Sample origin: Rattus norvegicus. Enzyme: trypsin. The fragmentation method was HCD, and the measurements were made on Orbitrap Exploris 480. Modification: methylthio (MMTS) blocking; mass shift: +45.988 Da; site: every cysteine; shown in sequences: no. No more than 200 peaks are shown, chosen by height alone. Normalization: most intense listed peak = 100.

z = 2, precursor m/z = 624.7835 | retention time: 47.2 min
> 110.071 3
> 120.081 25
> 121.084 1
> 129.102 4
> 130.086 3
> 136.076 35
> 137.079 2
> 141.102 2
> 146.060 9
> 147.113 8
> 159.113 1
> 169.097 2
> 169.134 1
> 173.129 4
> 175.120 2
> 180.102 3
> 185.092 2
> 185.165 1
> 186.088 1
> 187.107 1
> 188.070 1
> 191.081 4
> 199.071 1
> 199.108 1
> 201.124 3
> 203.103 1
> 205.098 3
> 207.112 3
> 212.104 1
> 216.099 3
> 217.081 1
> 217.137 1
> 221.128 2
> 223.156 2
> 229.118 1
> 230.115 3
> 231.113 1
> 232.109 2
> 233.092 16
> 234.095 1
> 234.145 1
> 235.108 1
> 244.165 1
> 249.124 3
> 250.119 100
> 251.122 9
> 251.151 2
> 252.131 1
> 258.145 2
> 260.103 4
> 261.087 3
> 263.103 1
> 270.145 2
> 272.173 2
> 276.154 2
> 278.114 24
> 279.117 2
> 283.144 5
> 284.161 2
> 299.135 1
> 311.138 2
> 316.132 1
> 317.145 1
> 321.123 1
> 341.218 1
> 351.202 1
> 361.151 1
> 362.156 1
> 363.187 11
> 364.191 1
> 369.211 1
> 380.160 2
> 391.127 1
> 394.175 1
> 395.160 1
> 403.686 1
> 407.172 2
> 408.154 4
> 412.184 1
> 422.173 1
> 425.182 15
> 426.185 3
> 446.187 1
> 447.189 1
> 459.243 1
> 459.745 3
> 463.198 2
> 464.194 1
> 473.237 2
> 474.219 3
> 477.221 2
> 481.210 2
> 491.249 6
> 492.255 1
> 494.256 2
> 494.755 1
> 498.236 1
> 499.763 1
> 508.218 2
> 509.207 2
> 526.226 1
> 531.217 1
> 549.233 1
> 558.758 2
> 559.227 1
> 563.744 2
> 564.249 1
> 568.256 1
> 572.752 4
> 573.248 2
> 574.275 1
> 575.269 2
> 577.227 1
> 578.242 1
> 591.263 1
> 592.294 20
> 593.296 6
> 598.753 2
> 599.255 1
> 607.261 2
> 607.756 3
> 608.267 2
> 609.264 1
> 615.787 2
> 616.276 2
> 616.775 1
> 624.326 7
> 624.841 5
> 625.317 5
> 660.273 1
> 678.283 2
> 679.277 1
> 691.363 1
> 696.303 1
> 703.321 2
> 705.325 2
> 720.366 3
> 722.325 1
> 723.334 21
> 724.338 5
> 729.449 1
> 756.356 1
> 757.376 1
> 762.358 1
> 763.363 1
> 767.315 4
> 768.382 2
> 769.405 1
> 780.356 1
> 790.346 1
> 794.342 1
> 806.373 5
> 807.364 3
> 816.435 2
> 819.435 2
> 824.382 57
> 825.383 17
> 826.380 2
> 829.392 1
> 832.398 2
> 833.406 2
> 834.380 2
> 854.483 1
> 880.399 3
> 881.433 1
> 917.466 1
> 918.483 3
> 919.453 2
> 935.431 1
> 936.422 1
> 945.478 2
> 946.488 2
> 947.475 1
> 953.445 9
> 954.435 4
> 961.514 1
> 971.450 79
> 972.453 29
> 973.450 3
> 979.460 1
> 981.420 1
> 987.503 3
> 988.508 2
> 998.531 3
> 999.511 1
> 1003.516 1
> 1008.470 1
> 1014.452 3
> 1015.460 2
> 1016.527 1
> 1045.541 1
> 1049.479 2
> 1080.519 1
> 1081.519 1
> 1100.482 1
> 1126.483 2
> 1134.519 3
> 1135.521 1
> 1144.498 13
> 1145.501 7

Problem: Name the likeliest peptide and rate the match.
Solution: NYFTMTQSEK
Confidence in the match: 99%
Could also be: none close

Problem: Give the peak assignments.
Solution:
120.08 → F immonium
121.08 → F immonium iso1
129.10 → y1-H2O
130.09 → y1-NH3
136.08 → Y immonium
137.08 → Y immonium iso1
147.11 → y1
199.07 → internal-SE-H2O
212.10 → internal-TQ-H2O
216.10 → internal-QS
217.08 → internal-SE
221.13 → internal-FT-CO
230.12 → internal-TQ
231.11 → internal-FT-H2O
249.12 → internal-FT
250.12 → a2
251.12 → a2 iso1
258.15 → y2-H2O
260.10 → b2-H2O
261.09 → b2-NH3
276.15 → y2
278.11 → b2
279.12 → b2 iso1
283.14 → internal-YF-CO
299.14 → internal-TQS-H2O
311.14 → internal-YF
317.15 → internal-TQS
361.15 → internal-MTQ
363.19 → y3
364.19 → y3 iso1
394.18 → internal-YFT-H2O
403.69 → y7-H2O++
407.17 → b3-H2O
408.15 → b3-NH3
412.18 → internal-YFT
425.18 → b3
426.19 → b3 iso1
446.19 → internal-TQSE
473.24 → y4-H2O
474.22 → y4-NH3
477.22 → y8-H2O++
481.21 → internal-FTMT
491.25 → y4
492.26 → y4 iso1
498.24 → a4
508.22 → b4-H2O
509.21 → b4-NH3
526.23 → b4
558.76 → y9-H2O++
575.27 → y5-NH3
592.29 → y5
593.30 → y5 iso1
705.33 → y6-H2O
723.33 → y6
724.34 → y6 iso1
806.37 → y7-H2O
824.38 → y7
825.38 → y7 iso1
826.38 → y7 iso2
953.45 → y8-H2O
971.45 → y8
972.45 → y8 iso1
973.45 → y8 iso2
1134.52 → y9
1135.52 → y9 iso1

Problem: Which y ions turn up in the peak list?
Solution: y1, y2, y3, y4, y5, y6, y7, y8 and y9.

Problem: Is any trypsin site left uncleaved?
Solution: None present.

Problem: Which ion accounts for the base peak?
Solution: m/z 250.119 is identified as a2, representing the first 2 residues (NY), charge 1+, minus CO.